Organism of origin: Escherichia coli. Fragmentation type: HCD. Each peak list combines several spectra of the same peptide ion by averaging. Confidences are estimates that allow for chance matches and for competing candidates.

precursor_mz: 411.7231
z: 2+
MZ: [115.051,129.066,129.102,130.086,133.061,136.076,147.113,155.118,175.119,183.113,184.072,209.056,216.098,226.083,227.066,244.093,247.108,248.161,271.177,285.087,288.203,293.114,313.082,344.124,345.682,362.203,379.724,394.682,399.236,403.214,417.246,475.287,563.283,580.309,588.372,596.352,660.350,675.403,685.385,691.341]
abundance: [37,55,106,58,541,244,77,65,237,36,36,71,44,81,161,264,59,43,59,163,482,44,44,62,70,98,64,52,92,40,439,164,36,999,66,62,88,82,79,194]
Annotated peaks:
m/z 147.113: y1 +K
m/z 248.161: y2 +T
m/z 362.203: y3 +N
m/z 475.287: y4 +I
m/z 588.372: y5 +L
m/z 675.403: y6 +S
m/z 129.102: y1-18
m/z 130.086: y1-17
m/z 379.724: p-64(2+)
m/z 403.214: p-17(2+)
Best candidate: M(+15.99)SLINTK
How sure: 90%
Monoisotopic mass: 821.4317 Da; Share of listed intensity explained: 14%; Species: Escherichia coli; Order taken from the database: none